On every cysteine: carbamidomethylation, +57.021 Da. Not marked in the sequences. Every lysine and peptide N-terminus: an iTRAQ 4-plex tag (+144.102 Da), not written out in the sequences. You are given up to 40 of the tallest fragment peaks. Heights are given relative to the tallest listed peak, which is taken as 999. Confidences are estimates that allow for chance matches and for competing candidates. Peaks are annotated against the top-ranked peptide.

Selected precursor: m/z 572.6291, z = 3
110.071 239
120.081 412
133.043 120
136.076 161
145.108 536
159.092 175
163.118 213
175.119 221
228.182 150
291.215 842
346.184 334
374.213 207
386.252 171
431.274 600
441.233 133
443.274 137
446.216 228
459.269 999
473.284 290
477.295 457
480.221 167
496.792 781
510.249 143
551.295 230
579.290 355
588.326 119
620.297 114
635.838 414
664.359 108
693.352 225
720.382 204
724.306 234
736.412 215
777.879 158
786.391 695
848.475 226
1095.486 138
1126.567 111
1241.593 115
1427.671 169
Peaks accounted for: 291.215 -> y1 +K, 477.295 -> y2 +W, 720.382 -> y4 +NE, 496.792 -> y5++ +K, 635.838 -> y7++ +YD, 693.352 -> y8++ +D, 446.216 -> b2 +WD, 724.306 -> b4 +YD, 620.297 -> b7++ +KNE, 588.326 -> y3-H2O, 551.295 -> internal YDK, 136.076 -> immonium Y, 159.092 -> immonium W, 145.108 -> intact tag
Matches:
1. WDYDKNEWK (99%)
Elemental formula: C72[13C]9H114N17[15N]3O21 | Mass error: -1.5 ppm | Bond coverage: 6 of 8 | From protein: Cytochrome c oxidase subunit 4 isoform 1, mitochondrial (Cox4i1, P19783) | Protein's organism: Mus musculus | Measured neutral mass: 1714.865 Da | Stretches of unproven order: Y3-D4, N6-E7

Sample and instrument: Sample species: Mus musculus. Experimental condition: material: sperm; itraq mix: Cmtm4 knockout and wild type. Digestion enzyme: trypsin. Measured on Q Exactive.